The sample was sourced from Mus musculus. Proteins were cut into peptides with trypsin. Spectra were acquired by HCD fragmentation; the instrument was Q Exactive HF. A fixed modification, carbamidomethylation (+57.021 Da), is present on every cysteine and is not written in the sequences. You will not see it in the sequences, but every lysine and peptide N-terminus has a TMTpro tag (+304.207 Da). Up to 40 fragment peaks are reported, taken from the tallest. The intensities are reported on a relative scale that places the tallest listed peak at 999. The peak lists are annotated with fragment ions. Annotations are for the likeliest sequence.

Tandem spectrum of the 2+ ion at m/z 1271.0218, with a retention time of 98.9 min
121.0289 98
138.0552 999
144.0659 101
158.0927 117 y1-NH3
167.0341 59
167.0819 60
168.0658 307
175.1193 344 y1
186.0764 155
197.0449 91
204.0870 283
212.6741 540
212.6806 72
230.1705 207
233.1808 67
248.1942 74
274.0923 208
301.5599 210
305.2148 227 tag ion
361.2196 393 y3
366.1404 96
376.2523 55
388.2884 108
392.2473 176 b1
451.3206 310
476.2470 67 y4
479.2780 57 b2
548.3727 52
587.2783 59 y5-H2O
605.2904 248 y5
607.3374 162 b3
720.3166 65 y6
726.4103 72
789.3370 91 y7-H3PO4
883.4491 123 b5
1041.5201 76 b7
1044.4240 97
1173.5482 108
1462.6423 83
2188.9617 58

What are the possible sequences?
SSQFEGTFLGS[Phospho]ES[Phospho]DEDSVR
Confidence: 90%
Alternative assignments: SSQFEGT[Phospho]FLGSES[Phospho]DEDSVR, probability 5%

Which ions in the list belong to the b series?
b1, b2, b3, b5 and b7.

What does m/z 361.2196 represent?
For m/z 361.2196, the assignment is y3: the last 3 residues (SVR), charge 1+.